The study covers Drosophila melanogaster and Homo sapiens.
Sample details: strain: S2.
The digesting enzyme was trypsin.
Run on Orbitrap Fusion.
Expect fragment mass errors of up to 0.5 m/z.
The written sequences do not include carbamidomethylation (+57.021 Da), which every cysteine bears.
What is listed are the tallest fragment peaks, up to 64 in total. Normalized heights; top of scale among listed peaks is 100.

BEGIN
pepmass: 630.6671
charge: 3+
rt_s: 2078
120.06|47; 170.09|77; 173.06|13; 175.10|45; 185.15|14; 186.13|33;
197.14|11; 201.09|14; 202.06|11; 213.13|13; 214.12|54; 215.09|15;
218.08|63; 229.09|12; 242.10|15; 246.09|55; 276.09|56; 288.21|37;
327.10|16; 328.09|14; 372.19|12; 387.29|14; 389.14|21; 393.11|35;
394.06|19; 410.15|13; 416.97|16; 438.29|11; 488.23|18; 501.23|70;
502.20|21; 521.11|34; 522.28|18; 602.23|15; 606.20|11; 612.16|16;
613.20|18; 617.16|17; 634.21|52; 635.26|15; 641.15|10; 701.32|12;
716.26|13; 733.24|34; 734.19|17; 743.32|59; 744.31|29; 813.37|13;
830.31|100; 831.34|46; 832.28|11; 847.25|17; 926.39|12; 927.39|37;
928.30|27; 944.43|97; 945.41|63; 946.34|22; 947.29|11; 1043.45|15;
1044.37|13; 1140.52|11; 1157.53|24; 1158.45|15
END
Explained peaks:
mz,ion
120.06,imm. F
175.10,y1
218.08,a2
246.09,b2
288.21,y2
372.19,y6++
387.29,y3
393.11,b3
501.23,y4
502.20,y4 isotope
521.11,b4
606.20,a5
613.20,y5-NH3
617.16,b5-NH3
634.21,b5
635.26,b5 isotope
716.26,b6-NH3
733.24,b6
734.19,b6 isotope
743.32,y6
744.31,y6 isotope
813.37,y7-NH3
830.31,y7
831.34,y7 isotope
847.25,b7
926.39,y8-H2O
944.43,y8
945.41,y8 isotope
1043.45,y9 or b9-NH3
1140.52,y10-NH3
1157.53,y10
1158.45,y10 isotope
Assignment: NMFQLVNVNSLENVIR (prob. 99%)
Elemental formula: C82H136N24O25S
Monoisotopic mass: 1888.9829 Da
From protein: Eukaryotic translation initiation factor 3 subunit A (eIF3a, Q9VN25)
Residues: 78-93
Measured neutral mass: 1888.979 Da
Order not fixed by the main ion series: N1-M2, L11-E12